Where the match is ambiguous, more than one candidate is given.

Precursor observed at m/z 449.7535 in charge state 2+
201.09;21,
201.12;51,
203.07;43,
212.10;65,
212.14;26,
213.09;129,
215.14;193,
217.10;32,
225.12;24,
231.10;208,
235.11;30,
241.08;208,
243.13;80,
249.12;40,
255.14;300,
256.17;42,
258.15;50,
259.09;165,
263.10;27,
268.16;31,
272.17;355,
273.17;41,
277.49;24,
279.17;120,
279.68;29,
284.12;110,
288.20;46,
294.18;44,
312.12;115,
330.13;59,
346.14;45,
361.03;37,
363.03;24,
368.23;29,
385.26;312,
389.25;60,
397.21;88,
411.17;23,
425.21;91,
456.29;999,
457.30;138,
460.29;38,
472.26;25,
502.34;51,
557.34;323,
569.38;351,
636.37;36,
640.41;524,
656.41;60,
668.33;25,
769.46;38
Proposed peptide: EEALALPR
Conf.: confident
Other candidates: none
Modified residues: none
Formula: C39H67N11O13
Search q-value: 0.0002
Protein match: Bifunctional epoxide hydrolase 2 (Ephx2, P80299)
Position in protein: 27-34
Taxon: Rattus norvegicus
Neutral mass: 897.492 Da
Order not shown by the fragments: P7-R8
Fragment assignments:
456.29 → y4
640.41 → y6
272.17 → y2
569.38 → y5
385.26 → y3
231.10 → a2
241.08 → b2-H2O
259.09 → b2
312.12 → b3-H2O
425.21 → b4-H2O
330.13 → b3
769.46 → y7
368.23 → y3-NH3

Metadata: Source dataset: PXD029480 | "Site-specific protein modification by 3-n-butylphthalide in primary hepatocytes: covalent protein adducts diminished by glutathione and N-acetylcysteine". The sample derives from Rattus norvegicus. The proteins were cleaved with trypsin. Data acquired on Q Exactive HF-X.